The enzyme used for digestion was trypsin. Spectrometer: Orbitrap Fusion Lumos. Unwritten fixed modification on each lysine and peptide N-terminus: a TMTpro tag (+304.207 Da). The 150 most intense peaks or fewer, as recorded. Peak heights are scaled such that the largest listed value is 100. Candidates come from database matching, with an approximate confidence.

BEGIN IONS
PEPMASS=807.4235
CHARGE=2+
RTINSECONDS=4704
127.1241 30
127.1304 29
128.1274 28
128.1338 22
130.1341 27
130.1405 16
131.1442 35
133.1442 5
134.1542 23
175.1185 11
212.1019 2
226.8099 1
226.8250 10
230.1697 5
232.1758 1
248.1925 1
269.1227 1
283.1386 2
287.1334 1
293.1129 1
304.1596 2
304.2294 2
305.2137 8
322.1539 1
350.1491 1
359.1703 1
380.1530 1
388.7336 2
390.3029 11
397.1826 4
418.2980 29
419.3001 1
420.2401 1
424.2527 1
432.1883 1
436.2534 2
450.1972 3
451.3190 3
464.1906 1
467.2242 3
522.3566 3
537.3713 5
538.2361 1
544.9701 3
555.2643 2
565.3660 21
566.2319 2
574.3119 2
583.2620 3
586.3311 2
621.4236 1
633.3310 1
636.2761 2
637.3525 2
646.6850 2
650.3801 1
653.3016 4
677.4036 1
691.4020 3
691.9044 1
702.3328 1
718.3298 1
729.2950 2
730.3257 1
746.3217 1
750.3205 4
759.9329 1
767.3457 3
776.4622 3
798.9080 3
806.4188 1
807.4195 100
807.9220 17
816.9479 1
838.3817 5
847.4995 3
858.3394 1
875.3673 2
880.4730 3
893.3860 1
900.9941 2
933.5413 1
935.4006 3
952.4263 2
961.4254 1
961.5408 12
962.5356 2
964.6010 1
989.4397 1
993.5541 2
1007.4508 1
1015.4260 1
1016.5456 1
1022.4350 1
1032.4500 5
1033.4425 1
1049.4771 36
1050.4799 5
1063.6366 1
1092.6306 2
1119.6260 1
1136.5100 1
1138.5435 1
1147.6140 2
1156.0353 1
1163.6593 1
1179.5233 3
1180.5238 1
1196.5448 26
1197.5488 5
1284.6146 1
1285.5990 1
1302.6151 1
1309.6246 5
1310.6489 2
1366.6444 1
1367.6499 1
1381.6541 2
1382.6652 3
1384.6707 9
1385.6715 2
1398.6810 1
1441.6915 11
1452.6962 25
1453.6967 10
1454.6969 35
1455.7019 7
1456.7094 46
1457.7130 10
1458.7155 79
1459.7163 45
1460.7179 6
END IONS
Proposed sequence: LFPNANWYER (confidence 99%)
Mods: only the fixed ones
Calculated mass: 1612.8323 Da
Mass error: +0.1 ppm
Backbone bonds with an ion: 9 of 9
Marked peaks: 807.4195 [p²⁺] | 1049.4771 [y(8)] | 131.1442 [reporter] | 127.1241 [reporter] | 418.2980 [b(1)] | 127.1304 [reporter] | 128.1274 [reporter] | 130.1341 [reporter] | 1196.5448 [y(9)] | 134.1542 [reporter] | 128.1338 [reporter] | 565.3660 [b(2)] | 807.9220 [p²⁺ isotope] | 130.1405 [reporter] | 961.5408 [b(6)] | 390.3029 [a(1)] | 175.1185 [y(1)] | 305.2137 [cleaved tag] | 133.1442 [reporter] | 1032.4500 [y(8)-NH3] | 1050.4799 [y(8) isotope] | 1197.5488 [y(9) isotope] | 537.3713 [a(2)] | 838.3817 [y(6)] | 653.3016 [y(4)] | 397.1826 [int. PNAN] | 750.3205 [y(5)-NH3] | 847.4995 [b(5)] | 767.3457 [y(5)] | 776.4622 [b(4)] | 450.1972 [y(3)-NH3] | 798.9080 [p-NH3²⁺] | 583.2620 [int. PNANW] | 1179.5233 [y(9)-NH3] | 467.2242 [y(3)] | 935.4006 [y(7)-NH3] | 952.4263 [y(7)] | 636.2761 [y(4)-NH3] | 283.1386 [int. PNA] | 962.5356 [b(6) isotope] | 1147.6140 [b(7)] | 304.1596 [y(2)] | 287.1334 [y(2)-NH3] | 1119.6260 [a(7)] | 746.3217 [int. PNANWY] | 933.5413 [a(6)] | 359.1703 [int. FPN] | 1180.5238 [y(9)-NH3 isotope] | 419.3001 [b(1) isotope] | 464.1906 [int. NWY]
Likely interfering peptide: MTLTEIVAK, 2+, precursor 807.49. Ions: 451.3190 [y(1)] | 522.3566 [y(2)] | 621.4236 [y(3)] | 880.4730 [b(5)] | 964.6010 [y(6)] | 993.5541 [b(6)] | 1092.6306 [b(7)] | 1163.6593 [b(8)]